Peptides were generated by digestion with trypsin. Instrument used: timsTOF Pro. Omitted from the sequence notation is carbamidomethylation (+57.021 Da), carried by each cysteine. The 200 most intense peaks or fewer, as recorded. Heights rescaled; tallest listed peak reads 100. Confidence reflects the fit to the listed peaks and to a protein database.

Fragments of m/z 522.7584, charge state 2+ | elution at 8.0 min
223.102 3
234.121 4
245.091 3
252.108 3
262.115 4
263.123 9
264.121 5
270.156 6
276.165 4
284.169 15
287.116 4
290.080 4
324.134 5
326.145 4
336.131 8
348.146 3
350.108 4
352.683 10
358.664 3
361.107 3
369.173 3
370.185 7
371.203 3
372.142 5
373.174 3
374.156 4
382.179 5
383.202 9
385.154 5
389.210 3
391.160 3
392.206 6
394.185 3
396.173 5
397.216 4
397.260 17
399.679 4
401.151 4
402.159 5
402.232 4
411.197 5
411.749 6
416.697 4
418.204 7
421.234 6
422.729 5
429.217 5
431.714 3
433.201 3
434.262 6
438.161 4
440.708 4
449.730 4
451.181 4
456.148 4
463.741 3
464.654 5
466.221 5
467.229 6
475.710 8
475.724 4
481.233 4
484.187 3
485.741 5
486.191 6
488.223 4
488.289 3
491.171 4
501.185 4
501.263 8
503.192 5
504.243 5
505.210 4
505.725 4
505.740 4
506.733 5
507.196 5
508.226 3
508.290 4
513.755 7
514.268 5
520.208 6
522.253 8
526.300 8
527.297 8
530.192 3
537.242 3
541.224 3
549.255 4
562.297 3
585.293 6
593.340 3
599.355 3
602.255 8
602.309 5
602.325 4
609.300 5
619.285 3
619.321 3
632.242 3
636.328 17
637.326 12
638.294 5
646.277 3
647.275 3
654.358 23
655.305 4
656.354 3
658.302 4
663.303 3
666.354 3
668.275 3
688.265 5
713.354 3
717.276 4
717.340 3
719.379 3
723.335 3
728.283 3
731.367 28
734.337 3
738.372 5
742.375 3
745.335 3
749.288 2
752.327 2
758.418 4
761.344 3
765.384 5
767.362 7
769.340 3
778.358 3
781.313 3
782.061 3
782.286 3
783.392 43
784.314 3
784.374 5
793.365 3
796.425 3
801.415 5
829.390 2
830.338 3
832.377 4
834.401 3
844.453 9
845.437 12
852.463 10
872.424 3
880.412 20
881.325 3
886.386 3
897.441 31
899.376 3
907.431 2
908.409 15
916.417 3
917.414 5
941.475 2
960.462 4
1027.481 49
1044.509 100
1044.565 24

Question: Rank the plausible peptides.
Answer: FNEQELHK
Reliability: secure, 99%

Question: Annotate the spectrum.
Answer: 1044.51 [precursor], 783.39 [y6], 897.44 [y7], 654.36 [y5], 880.41 [y7-NH3], 397.26 [y3], 284.17 [y2], 383.20 [y6-H2O 2+], 526.30 [y4], 513.76 [precursor-H2O 2+], 392.21 [y6 2+], 765.38 [y6-H2O], 262.12 [b2], 440.71 [b7-H2O 2+], 234.12 [a2], 508.29 [y4-H2O], 245.09 [b2-NH3], 391.16 [b3], 761.34 [b6]

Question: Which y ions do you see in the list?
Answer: y2, y3, y4, y5, y6 and y7.

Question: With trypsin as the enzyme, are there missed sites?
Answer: None present.

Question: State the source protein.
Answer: Hsp70 nucleotide exchange factor FES1 (FES1, P38260), residues 256 to 263.

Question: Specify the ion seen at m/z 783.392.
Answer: The peak at m/z 783.392 is y6: the last 6 residues (EQELHK), charge 1+.